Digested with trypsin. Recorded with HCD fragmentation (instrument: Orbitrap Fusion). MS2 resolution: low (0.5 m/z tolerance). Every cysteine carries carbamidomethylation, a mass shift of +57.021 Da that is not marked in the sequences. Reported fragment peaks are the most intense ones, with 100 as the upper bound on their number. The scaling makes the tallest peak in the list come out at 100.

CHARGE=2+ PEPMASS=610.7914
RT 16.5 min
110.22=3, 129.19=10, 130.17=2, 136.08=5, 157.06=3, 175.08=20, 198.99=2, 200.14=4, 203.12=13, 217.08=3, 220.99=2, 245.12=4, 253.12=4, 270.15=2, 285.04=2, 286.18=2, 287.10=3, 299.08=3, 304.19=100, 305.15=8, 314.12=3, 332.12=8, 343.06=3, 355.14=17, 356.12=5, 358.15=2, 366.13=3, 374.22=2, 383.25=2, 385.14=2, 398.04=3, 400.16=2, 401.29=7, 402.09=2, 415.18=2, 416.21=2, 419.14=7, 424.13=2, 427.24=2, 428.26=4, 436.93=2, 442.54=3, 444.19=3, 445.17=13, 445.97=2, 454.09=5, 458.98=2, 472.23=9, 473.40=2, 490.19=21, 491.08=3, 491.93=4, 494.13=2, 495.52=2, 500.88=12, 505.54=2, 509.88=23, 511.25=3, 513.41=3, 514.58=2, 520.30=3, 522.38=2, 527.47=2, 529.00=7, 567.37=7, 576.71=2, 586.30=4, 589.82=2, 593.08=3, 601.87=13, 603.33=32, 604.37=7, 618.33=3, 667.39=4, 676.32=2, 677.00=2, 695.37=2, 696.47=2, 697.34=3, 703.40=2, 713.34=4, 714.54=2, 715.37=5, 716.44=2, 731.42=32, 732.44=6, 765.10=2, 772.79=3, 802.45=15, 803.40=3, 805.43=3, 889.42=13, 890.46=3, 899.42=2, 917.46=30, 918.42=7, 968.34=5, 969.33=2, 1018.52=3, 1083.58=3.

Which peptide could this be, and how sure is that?
SDESAKLADER - confident, 99%

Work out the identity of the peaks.
175.08 → y1+ or a2+
203.12 → b2+
286.18 → y2-H2O+
287.10 → y2-NH3+
304.19 → y2+
314.12 → b3-H2O+
332.12 → b3+
445.17 → y8++
472.23 → b5-H2O+ or y4-H2O+
490.19 → y4+ or b5+
500.88 → y9-H2O++
509.88 → y9++
586.30 → y5-NH3+
601.87 → precursor-H2O++
603.33 → y5+
604.37 → y5+ isotope
618.33 → b6+
731.42 → y6+
732.44 → y6+ isotope
802.45 → y7+ or b8+
889.42 → y8+
890.46 → y8+ isotope
899.42 → b9-H2O+
917.46 → b9+
918.42 → b9+ isotope

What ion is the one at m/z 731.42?
That's y6+ at m/z 731.42, in other words the last 6 residues (KLADER), charge 1+.

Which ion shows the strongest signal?
The m/z 304.19 peak is y2+, meaning the last 2 residues (ER), charge 1+.

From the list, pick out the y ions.
y2, y5, y6, y8 and y9.